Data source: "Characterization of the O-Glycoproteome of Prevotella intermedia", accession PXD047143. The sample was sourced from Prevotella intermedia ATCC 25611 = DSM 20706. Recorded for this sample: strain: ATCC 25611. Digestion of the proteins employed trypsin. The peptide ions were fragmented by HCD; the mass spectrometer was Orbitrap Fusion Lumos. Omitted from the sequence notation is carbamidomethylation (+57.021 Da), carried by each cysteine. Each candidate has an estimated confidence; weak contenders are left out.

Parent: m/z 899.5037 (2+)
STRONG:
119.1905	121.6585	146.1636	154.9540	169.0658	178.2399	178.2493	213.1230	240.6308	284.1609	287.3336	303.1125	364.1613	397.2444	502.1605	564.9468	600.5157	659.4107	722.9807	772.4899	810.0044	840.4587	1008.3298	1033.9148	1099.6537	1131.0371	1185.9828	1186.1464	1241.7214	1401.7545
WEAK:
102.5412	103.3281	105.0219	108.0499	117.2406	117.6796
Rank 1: (+42.01)-LGAICAAPMVLGSVGVLK (very low, 35%) / something else (medium, 65%)
Precursor neutral mass: 1796.993 Da
What each peak is: 213.1230 b2; 284.1609 b3; 303.1125 int CAA; 397.2444 b4; 659.4107 y7; 772.4899 y8; 1099.6537 y11; 1241.7214 y13; 1401.7545 y14